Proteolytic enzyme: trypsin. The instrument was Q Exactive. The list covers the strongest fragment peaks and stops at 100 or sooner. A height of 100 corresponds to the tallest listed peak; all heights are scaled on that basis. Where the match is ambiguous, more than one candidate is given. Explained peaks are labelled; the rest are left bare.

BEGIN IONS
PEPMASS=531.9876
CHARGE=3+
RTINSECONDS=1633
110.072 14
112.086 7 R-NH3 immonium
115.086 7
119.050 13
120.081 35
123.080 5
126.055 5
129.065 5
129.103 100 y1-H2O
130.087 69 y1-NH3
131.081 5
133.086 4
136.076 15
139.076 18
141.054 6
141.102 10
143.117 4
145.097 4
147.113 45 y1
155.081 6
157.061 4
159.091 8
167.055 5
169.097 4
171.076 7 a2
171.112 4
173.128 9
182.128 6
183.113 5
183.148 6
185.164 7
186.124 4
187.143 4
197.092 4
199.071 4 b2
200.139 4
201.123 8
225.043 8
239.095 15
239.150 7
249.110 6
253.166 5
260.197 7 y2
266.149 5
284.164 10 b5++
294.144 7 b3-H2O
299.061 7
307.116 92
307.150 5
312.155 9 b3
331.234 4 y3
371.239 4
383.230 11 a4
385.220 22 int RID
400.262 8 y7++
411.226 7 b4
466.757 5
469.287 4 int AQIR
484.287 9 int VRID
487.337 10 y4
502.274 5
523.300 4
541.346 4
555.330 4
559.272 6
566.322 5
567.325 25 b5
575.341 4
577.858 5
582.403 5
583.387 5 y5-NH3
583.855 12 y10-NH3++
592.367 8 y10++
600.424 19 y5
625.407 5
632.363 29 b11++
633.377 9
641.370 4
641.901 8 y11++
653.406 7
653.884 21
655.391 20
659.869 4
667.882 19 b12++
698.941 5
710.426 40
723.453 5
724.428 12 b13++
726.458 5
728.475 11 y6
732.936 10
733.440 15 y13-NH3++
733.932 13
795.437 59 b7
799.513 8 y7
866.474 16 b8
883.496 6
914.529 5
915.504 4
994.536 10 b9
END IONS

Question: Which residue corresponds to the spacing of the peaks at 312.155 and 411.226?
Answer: The step is 99.071; valine (V) has residue mass 99.068 and matches it.

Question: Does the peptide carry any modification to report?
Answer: Yes, modified as follows: cyclisation to pyroglutamate on the N-terminus.

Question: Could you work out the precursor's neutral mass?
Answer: The neutral mass is 1592.941 Da, from (m/z − 1.00728) × 3.

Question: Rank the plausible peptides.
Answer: (pyro)-QSLVRIDAQIRALK
Confidence: confident
Alternative assignments: n/a

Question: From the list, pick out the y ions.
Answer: y1, y2, y3, y4, y5, y6, y7, y10 and y11.